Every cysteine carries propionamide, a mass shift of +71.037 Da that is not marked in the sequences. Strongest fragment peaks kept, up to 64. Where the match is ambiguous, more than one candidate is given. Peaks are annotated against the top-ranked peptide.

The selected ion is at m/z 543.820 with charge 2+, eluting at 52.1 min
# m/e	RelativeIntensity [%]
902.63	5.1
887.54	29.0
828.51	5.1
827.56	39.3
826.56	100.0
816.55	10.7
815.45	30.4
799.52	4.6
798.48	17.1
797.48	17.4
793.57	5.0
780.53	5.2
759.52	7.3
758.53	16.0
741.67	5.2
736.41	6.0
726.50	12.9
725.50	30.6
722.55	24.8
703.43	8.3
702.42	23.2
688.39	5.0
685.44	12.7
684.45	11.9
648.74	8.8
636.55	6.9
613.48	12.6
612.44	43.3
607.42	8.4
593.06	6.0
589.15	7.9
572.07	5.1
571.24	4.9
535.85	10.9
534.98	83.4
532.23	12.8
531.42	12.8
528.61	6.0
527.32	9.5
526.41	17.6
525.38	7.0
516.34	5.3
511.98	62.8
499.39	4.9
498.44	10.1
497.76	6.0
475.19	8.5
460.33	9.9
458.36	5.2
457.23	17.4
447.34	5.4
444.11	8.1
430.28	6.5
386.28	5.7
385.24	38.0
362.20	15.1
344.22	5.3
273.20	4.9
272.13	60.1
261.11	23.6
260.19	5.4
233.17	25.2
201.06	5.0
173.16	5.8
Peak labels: 233.17: a2 | 261.11: b2 | 272.13: y2 | 344.22: b3-H2O | 362.20: b3 | 385.24: y3 | 386.28: y3 iso1 | 447.34: a4 | 457.23: b4-H2O | 458.36: b4-H2O iso1 | 475.19: b4 | 498.44: y4 | 534.98: precursor-H2O++ | 571.24: b5-H2O | 612.44: y5 | 613.48: y5 iso1 | 684.45: b6-H2O | 685.44: b6-NH3 | 702.42: b6 | 703.43: b6 iso1 | 725.50: y6 | 726.50: y6 iso1 | 797.48: b7-H2O | 815.45: b7 | 816.55: b7 iso1 | 826.56: y7 | 827.56: y7 iso1
Best hit: M[Oxidation]ITINLLPR [confident, 99%]
Modified residues: oxidation on M1
Molecular formula: C48H87N13O13S
Calculated mass: 1085.6267 Da
Intensity explained: 64%
Backbone bonds with an ion: 6 of 8
Measured neutral mass: 1085.625 Da

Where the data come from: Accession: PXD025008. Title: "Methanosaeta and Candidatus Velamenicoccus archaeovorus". The sample: run type: fraction series; organism: Methanosaeta and Candidatus Velamenicoccus archaeovorus (enrichment culture); material: cells; medium: methanogenic medium with limonene as carbon source; fraction: gel slice 10. Enzyme: trypsin. The spectra come from LTQ Orbitrap Velos, and fragmentation was by CID. Fragment m/z values are accurate only to about 0.5.